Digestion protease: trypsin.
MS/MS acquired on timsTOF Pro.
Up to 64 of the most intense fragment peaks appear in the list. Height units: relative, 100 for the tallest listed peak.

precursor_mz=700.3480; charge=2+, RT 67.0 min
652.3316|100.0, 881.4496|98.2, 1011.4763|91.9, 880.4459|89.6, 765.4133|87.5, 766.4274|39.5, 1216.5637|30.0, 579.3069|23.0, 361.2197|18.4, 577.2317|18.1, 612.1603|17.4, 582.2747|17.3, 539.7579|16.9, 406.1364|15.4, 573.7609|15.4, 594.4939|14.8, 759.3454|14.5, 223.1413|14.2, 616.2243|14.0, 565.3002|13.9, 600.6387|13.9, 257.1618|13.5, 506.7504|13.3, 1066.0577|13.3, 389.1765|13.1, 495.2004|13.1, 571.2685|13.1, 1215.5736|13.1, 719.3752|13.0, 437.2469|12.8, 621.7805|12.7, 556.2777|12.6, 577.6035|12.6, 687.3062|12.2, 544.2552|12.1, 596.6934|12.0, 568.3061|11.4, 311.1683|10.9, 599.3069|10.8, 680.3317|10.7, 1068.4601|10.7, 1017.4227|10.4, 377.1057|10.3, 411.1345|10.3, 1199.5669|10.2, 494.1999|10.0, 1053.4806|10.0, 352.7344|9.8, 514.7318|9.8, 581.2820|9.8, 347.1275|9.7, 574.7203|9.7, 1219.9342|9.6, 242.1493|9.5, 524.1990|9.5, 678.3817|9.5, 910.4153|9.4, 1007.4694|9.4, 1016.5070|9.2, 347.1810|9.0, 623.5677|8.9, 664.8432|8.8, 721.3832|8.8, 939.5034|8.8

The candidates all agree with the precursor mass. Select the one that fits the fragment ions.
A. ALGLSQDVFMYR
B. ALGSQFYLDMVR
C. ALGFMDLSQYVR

Option C: ALGFMDLSQYVR. Looking at matched b and y ions, we get 3 for A, 4 for B and 9 for C.

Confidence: 99%
Peak annotations: b3 (242.1493), y2-NH3 (257.1618), y3 (437.2469), y4 (565.3002), y9-NH3^2+ (571.2685), y5 (652.3316), y11^2+ (664.8432), y6 (765.4133), y7 (880.4459), y7 M+1 (881.4496), y8 (1011.4763), y10 (1215.5736)